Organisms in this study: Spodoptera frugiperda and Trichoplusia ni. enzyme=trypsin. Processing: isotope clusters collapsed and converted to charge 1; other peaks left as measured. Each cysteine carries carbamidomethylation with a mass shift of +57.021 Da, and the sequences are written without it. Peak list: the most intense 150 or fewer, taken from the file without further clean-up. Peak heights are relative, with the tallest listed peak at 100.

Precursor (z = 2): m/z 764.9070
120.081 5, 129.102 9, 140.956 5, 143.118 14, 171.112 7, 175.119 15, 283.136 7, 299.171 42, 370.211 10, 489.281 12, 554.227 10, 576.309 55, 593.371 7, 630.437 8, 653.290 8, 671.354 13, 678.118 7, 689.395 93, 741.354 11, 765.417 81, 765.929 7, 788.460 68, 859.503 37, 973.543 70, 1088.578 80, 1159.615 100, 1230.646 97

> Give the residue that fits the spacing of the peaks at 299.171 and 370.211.
The residue mass of alanine (A) is 71.037, which matches the gap of 71.040.

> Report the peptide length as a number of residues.
It contains 15 residues.

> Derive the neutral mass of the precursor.
M = (m/z − 1.00728) × 2 = 1527.799 Da.

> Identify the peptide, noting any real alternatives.
GLQAADNAVLSSLNR, probability 99%

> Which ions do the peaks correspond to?
143.118: a_2
171.112: b_2
175.119: y_1
299.171: b_3
370.211: b_4
489.281: y_4
576.309: y_5
653.290: b_7-NH3
671.354: y_13-NH3^2
689.395: y_6
741.354: b_8
788.460: y_7
859.503: y_8
973.543: y_9
1088.578: y_10
1159.615: y_11
1230.646: y_12

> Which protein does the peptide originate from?
DNA polymerase delta subunit 3 (LOC113496329, A0A7E5VSL5, Trichoplusia ni), residues 106 to 120.

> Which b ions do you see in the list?
b2, b3, b4 and b8.

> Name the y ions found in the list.
y1, y4, y5, y6, y7, y8, y9, y10, y11 and y12.

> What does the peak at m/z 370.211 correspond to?
The ion b_4 accounts for m/z 370.211: the first 4 residues (GLQA), charge 1+.